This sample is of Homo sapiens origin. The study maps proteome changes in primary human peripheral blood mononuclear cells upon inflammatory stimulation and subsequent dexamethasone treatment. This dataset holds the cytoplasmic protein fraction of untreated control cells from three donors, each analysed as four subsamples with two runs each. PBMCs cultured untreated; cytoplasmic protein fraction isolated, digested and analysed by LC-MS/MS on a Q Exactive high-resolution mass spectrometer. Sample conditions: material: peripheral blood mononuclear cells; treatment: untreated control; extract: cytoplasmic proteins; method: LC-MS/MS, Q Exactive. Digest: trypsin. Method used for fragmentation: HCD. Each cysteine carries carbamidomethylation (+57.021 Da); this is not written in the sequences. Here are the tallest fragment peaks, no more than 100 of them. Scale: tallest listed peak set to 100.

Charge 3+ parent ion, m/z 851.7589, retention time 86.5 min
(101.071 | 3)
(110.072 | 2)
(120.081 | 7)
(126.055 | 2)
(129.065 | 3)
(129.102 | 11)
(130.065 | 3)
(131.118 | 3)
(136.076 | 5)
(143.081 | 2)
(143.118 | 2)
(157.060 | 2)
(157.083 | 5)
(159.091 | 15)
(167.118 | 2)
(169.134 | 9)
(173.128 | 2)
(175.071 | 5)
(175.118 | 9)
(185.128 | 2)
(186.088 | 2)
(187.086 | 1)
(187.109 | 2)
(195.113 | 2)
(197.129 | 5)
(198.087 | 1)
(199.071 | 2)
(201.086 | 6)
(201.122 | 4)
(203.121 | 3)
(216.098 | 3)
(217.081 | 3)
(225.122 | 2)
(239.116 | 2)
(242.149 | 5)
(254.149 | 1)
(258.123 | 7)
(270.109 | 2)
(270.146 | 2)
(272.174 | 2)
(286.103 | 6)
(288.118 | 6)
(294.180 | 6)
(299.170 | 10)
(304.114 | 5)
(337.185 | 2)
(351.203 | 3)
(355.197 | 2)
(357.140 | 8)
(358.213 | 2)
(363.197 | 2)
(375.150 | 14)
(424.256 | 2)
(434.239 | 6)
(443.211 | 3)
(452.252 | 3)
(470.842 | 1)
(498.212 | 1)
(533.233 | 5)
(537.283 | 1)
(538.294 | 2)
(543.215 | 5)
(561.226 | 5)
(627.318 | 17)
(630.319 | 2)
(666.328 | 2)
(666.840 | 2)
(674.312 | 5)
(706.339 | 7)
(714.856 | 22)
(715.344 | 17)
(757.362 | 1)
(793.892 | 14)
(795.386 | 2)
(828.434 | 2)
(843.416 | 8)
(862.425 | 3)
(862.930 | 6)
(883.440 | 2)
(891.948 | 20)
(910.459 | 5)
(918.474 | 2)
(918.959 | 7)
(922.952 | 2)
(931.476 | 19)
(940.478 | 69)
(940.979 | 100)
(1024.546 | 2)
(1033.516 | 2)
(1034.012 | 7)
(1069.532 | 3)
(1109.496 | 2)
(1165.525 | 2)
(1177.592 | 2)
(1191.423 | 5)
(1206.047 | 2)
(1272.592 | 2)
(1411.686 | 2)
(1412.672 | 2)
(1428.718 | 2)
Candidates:
1. ISSEAWPPVGTPPSSESEPVRTSR - fairly confident
Chemical formula: C110H173N31O39
Intensity explained: 57%
Protein's organism: Homo sapiens
Order taken from the database: I1-S2, S3-A5, G10-T11, P13-E18, P19-R21, T22-S23
Interpreted peaks: 159.091 is imm(W), 173.128 is a(2), 175.118 is y(1), 201.122 is b(2), 254.149 is int PVG, 270.109 is int SEA-H2O, 270.146 is b(3)-H2O, 286.103 is int SSE-H2O, 288.118 is int SEA, 294.180 is int PPV, 304.114 is int SSE, 351.203 is int PPVG, 355.197 is int PVGT, 358.213 is y(6)++, 363.197 is y(3), 375.150 is int SSEA, 452.252 is int PPVGT, 666.328 is y(12)++, 674.312 is b(6), 706.339 is y(13)-NH3++, 714.856 is y(13)++, 793.892 is y(15)++, 843.416 is y(16)++, 883.440 is y(17)-NH3++, 891.948 is y(17)++, 931.476 is y(18)-H2O++, 940.478 is y(18)++, 940.979 is y(18)++ isotope, 1033.516 is y(19)++, 1411.686 is y(13)-NH3